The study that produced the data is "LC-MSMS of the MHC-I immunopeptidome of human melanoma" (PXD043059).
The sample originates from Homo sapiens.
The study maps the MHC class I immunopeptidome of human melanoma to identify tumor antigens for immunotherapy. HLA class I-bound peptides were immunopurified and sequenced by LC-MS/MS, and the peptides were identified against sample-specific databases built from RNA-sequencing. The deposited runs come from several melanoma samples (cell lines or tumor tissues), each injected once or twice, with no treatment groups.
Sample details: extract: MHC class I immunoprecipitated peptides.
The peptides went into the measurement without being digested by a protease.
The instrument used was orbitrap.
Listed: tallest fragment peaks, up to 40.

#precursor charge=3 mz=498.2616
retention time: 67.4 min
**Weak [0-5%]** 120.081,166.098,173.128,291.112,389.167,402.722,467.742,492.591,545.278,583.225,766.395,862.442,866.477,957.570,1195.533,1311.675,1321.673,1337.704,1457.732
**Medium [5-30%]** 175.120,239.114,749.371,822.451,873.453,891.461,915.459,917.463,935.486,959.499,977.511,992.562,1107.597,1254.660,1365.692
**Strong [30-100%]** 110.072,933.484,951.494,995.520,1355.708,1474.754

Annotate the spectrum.
175.120 → y1+
766.395 → y7+
992.562 → y9+
1107.597 → y10+
1254.660 → y11+
1355.708 → y12+
239.114 → b2+
545.278 → y5-NH3+
749.371 → y7-NH3+
1337.704 → y12-H2O+
492.591 → parent-NH3+++
110.072 → immonium H
120.081 → immonium F

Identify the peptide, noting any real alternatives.
HTFDLLGFGRSSR
Est. probability: 0.99

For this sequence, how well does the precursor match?
Since the calculated m/z is 498.2600, the error works out to +3.2 ppm.

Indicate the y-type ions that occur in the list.
y1, y7, y9, y10, y11 and y12.